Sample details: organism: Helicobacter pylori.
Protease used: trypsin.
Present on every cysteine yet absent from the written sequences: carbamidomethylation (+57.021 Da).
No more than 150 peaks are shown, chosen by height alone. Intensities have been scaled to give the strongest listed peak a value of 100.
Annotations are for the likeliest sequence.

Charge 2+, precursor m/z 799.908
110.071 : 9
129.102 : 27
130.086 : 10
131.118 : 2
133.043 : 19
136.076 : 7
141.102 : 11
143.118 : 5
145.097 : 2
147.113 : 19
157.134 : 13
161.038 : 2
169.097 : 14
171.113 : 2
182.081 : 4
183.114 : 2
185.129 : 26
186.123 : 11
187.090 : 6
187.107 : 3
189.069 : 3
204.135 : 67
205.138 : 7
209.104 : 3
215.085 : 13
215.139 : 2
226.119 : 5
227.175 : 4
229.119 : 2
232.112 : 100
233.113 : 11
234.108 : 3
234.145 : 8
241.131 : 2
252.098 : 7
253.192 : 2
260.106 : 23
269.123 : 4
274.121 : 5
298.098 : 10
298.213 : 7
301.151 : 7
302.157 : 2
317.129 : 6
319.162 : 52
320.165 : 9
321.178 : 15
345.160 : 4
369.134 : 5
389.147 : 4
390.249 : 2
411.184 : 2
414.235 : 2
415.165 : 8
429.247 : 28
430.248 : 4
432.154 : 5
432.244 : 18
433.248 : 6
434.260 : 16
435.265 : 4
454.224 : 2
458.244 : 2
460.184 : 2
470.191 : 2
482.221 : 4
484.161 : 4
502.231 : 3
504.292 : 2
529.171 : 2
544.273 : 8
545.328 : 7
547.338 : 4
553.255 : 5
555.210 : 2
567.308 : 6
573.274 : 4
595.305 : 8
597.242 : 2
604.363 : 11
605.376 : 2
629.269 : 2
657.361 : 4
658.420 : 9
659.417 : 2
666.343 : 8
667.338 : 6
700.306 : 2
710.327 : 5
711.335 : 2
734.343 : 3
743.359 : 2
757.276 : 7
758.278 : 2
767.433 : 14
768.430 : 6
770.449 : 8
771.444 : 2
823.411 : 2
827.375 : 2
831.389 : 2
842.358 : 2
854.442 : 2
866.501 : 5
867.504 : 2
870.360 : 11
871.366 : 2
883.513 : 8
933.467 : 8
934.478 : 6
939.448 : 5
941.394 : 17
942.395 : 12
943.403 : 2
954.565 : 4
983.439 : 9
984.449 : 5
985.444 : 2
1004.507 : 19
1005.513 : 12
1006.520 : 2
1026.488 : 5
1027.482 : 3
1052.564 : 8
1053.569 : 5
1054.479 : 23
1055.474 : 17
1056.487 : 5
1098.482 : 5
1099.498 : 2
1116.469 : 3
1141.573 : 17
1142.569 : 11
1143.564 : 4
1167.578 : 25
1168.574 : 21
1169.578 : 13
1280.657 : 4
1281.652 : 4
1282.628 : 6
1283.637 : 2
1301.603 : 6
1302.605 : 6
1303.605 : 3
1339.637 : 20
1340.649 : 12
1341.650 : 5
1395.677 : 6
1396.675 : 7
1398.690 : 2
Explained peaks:
mz,ion
110.07,imm(H)
129.10,y1-H2O
130.09,y1-NH3
133.04,imm(C(cam))
147.11,y1
157.13,a2
185.13,b2
186.12,y2-H2O
187.11,y2-NH3
204.14,y2
205.14,y2 isotope
209.10,internal-HA
227.18,internal-LL
229.12,internal-DL
274.12,internal-IC
298.10,internal-CH
298.21,b3
301.15,y3-H2O
302.16,y3-H2O isotope
319.16,y3
320.17,y3 isotope
345.16,internal-AIC
369.13,internal-CHA
389.15,internal-CDL
411.18,internal-ICH
414.24,y4-H2O
430.25,a4
432.24,y4
433.25,y4 isotope
458.24,b4
460.18,internal-ACDL
482.22,internal-AICH
484.16,internal-HACD
502.23,internal-CDLL
545.33,y5
567.31,a5
595.31,b5
658.42,y6
659.42,y6 isotope
666.34,b6
743.36,y13++
933.47,y8
934.48,y8 isotope
941.39,b8
942.40,b8 isotope
943.40,b8 2nd isotope
1004.51,y9
1005.51,y9 isotope
1006.52,y9 2nd isotope
1026.49,a9
1054.48,b9
1055.47,b9 isotope
1141.57,y10
1142.57,y10 isotope
1143.56,y10 2nd isotope
1167.58,b10
1168.57,b10 isotope
1169.58,b10 2nd isotope
1280.66,b11
1281.65,b11 isotope
1301.60,y11
1302.61,y11 isotope
1303.61,y11 2nd isotope
1395.68,b12
1396.68,y12-H2O
Candidate: IAICHACDLLIDGK [0.99]
Modified residues: only the fixed ones | Formula: C68H115N19O21S2 | Bonds covered: 12 of 13 | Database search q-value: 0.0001 | Protein: Aspartate ammonia-lyase (aspA, P56149) | Protein positions: 70-83 | Species: Helicobacter pylori | Precursor neutral mass: 1597.801 Da | Order taken from the database: C7-D8
Further peaks fit a co-eluting peptide: CVGDDGEVYGIISSK (2+, m/z 799.87): y2 234.15, b2 260.11, b3 317.13, y3 321.18, b4 432.15, y4 434.26, y6 604.36, y7 767.43, y8 866.50, y10 1052.56, y13 1339.64